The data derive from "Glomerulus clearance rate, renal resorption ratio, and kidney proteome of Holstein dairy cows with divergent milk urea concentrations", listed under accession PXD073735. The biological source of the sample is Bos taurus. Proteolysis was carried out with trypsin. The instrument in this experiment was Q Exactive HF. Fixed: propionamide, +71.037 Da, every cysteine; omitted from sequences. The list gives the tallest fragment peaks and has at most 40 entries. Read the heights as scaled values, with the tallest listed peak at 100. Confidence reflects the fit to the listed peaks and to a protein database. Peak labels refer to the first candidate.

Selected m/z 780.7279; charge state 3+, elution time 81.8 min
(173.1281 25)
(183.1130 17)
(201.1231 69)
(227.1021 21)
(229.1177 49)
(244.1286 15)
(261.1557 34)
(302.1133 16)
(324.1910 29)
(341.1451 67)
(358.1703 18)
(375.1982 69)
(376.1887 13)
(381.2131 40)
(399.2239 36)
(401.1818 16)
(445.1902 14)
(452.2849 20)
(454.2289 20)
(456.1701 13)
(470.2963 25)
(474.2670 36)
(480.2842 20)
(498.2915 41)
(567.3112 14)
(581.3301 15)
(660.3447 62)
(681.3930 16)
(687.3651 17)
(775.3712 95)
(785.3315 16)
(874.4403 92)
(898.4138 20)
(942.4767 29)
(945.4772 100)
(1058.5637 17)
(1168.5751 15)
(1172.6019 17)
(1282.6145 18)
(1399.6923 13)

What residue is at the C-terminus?
Lysine, symbol K.

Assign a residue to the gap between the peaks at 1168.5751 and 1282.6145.
Between the peaks lies a gap of 114.0394, matching asparagine (N), for which the residue mass is 114.0429.

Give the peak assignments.
261.16: y(2) +NK, 375.20: y(3) +N, 474.27: y(4) +V, 660.34: y(5) +W, 775.37: y(6) +D, 874.44: y(7) +V, 945.48: y(8) +A, 1058.56: y(9) +L, 1172.60: y(10) +N, 229.12: b(2) +EV, 399.22: b(4) +LG, 498.29: b(5) +V, 942.48: b(9), 1168.58: b(11) +PE, 1282.61: b(12) +N, 244.13: y(2)-NH3, 358.17: y(3)-NH3, 324.19: b(3)-H2O, 381.21: b(4)-H2O, 480.28: b(5)-H2O, 567.31: b(6)-H2O, 201.12: a(2), 470.30: a(5), 227.10: PE internal, 302.11: DW internal, 341.15: PEN internal, 401.18: VDW internal, 445.19: SIED internal, 454.23: PENL internal, 456.17: DPEN internal

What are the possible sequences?
EVLGVSIEDPENLAVDWVNNK
P(correct): 99%
Other candidates: -

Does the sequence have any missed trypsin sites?
No, none.

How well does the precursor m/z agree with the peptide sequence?
theoretical_mz=780.7288; error=-1.1 ppm.

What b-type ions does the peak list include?
b2, b4, b5, b9, b11 and b12.